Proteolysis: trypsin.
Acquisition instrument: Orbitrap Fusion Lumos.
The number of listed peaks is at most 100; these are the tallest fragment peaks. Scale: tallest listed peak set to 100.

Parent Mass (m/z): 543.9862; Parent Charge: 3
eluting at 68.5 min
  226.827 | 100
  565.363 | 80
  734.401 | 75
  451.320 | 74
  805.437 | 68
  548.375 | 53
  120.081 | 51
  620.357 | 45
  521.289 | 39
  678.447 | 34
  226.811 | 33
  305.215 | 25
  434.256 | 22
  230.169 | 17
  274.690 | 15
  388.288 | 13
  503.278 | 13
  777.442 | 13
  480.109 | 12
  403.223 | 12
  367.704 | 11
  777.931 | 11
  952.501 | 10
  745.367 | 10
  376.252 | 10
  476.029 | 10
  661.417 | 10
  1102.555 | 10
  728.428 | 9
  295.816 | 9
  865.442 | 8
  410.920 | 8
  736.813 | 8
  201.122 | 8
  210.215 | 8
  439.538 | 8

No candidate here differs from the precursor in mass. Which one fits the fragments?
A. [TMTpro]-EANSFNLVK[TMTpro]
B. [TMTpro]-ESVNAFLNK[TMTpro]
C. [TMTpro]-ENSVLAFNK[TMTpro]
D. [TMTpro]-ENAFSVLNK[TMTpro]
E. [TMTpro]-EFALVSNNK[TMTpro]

Answer: B
Count the b and y ions that match: 2 for A, 9 for B, 4 for C, 5 for D and 3 for E.

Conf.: near certain
Annotation:
mz,ion
565.363,y2
734.401,b4
451.320,y1
805.437,b5
120.081,immonium F
620.357,b3
521.289,b2
678.447,y3
305.215,tag ion
434.256,b1
503.278,b2-H2O
777.442,a5
952.501,b6
661.417,y3-NH3